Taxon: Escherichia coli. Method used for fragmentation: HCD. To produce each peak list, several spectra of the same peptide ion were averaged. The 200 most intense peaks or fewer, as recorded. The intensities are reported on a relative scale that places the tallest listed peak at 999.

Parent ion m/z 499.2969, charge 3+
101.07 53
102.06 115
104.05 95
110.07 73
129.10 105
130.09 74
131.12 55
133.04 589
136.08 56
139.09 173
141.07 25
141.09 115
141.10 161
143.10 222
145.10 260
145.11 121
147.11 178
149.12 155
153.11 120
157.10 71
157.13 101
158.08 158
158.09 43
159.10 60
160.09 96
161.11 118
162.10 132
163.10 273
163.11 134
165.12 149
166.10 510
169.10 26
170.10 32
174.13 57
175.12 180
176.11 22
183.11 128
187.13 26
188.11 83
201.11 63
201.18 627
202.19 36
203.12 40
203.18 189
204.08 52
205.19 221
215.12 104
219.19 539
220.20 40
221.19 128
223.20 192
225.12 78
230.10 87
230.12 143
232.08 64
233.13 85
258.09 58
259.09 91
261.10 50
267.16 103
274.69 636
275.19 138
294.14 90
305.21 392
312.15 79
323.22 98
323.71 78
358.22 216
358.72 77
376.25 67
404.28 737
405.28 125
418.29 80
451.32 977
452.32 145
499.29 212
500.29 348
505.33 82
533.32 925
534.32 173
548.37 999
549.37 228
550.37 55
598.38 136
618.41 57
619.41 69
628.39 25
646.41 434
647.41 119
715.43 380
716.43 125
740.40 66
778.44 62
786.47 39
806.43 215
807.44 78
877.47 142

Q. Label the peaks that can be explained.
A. 451.32 -> y1; 548.37 -> y2; 274.69 -> y2(2+); 619.41 -> y3; 404.28 -> b1; 533.32 -> b2; 646.41 -> b3; 806.43 -> b4; 877.47 -> b5; 628.39 -> b3-H2O; 505.33 -> a2; 618.41 -> a3; 778.44 -> a4; 499.29 -> precursor(3+); 102.06 -> imm. E; 133.04 -> imm. C(cam); 305.21 -> cleaved tag; 275.19 -> y2(2+) isotope; 405.28 -> b1 isotope; 452.32 -> y1 isotope; 534.32 -> b2 isotope; 549.37 -> y2 isotope; 550.37 -> y2 2nd isotope; 647.41 -> b3 isotope; 807.44 -> b4 isotope

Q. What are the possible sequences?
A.
- [iTRAQ8plex]-VELC[Carbamidomethyl]AAPK[iTRAQ8plex] 0.99

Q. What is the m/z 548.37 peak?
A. m/z 548.37: y2, the last 2 residues (PK), charge 1+.

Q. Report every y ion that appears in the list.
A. y1, y2 and y3.

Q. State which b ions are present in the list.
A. b1, b2, b3, b4 and b5.

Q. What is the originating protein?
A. PF03932 family protein CutC (cutC, P67826), residues 25 to 32.